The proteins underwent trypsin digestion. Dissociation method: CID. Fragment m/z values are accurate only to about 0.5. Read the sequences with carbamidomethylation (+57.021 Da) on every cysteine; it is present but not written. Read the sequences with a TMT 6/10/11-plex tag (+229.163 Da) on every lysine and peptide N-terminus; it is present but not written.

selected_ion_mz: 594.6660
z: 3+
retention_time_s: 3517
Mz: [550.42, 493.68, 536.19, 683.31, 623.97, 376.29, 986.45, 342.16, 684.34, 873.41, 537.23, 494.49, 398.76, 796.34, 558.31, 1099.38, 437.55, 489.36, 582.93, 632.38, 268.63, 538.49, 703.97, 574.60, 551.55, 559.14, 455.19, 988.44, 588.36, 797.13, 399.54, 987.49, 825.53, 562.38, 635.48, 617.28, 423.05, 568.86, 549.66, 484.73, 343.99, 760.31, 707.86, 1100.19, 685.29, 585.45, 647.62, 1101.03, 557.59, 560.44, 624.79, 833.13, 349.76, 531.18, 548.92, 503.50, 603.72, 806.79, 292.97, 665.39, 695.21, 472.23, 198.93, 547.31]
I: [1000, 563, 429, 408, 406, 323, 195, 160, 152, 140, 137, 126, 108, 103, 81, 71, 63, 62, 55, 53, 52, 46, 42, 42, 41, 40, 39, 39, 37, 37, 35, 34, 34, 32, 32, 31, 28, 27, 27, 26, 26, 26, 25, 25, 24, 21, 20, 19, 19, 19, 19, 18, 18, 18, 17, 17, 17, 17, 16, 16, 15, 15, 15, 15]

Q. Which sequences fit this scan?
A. TQEGDILLFCK - 99%

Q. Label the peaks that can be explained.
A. 268.63 -> y2^2, 342.16 -> y3^2, 376.29 -> y1, 398.76 -> y4^2, 455.19 -> y5^2, 484.73 -> b7-18^2, 493.68 -> b7^2, 536.19 -> y2, 537.23 -> y2 isotope, 550.42 -> b8^2, 588.36 -> b3, 617.28 -> a4, 623.97 -> b9^2, 683.31 -> y3, 684.34 -> y3 isotope, 703.97 -> b10^2, 760.31 -> b5, 796.34 -> y4, 873.41 -> b6, 986.45 -> b7, 987.49 -> b7 isotope

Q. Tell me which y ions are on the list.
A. y1, y2, y3, y4 and y5.

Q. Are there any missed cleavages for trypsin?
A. No missed sites.

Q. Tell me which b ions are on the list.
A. b3, b5, b6, b7, b8, b9 and b10.

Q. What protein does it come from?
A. Phospholipid-transporting ATPase IG (ATP11C, Q8NB49), residues 556 to 566.